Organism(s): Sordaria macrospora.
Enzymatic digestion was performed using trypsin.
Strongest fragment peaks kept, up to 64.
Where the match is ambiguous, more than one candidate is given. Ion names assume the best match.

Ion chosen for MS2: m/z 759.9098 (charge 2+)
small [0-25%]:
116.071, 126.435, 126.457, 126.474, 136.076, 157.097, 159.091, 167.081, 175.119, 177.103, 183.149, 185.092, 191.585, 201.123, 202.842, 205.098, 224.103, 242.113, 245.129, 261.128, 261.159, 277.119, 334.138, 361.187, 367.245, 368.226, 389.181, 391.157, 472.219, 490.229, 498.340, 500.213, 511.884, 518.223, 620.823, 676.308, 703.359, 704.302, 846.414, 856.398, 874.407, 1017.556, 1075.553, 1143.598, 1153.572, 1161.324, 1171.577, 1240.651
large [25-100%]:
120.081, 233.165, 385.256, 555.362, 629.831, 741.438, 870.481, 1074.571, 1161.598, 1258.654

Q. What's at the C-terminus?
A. Arginine (R)

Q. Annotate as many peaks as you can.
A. 120.08 immonium F; 157.10 PS-CO internal; 159.09 immonium W; 167.08 PS-H2O internal; 175.12 y1; 177.10 GF-CO internal; 185.09 PS internal; 205.10 GF internal; 224.10 PSG-H2O internal; 233.17 a2; 242.11 PSG internal; 245.13 FP internal; 261.16 b2; 277.12 FE internal; 334.14 GFE internal; 367.25 y3-H2O; 368.23 y3-NH3; 385.26 y3; 389.18 FPSG internal; 498.34 y4; 518.22 PSGFE internal; 555.36 y5; 620.82 y11-H2O++; 629.83 y11++; 703.36 y12++; 704.30 PSGFEW internal; 741.44 y6; 870.48 y7; 1017.56 y8; 1074.57 y9; 1143.60 y10-H2O; 1161.60 y10; 1240.65 y11-H2O; 1258.65 y11

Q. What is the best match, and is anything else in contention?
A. LFPSGFEWGLPLR (prob. 99%)

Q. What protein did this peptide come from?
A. Heterokaryon incompatibility domain-containing protein (SMACR_09252, A0A8S8ZPM5), residues 172 to 184.

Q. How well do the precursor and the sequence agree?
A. The calculated value is m/z 759.9088, and the resulting error is +1.3 ppm.